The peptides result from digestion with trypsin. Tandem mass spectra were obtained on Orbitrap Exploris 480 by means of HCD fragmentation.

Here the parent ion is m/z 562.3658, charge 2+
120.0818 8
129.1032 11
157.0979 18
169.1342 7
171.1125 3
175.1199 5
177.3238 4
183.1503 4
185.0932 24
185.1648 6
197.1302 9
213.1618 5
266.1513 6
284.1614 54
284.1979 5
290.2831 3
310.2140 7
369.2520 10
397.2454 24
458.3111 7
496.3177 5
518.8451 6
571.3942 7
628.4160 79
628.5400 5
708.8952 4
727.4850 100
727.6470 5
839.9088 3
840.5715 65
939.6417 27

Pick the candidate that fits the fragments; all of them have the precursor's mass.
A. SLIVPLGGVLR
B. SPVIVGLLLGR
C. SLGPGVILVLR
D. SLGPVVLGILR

The peptide is SPVIVGLLLGR (B). The b and y ion matches total 2 for A, 12 for B, 2 for C and 4 for D.

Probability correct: 0.99
Ions assigned: 157.10: a2; 169.13: int PV-28; 171.11: int GL; 175.12: y1; 185.09: b2; 185.16: int VI-28; 197.13: int PV; 213.16: int VI; 266.15: b3-18; 284.16: b3; 284.20: int GLL; 310.21: int PVI; 369.25: a4; 397.25: b4; 458.31: y4; 496.32: b5; 518.85: y10^2+; 571.39: y5; 628.42: y6; 727.49: y7; 840.57: y8; 939.64: y9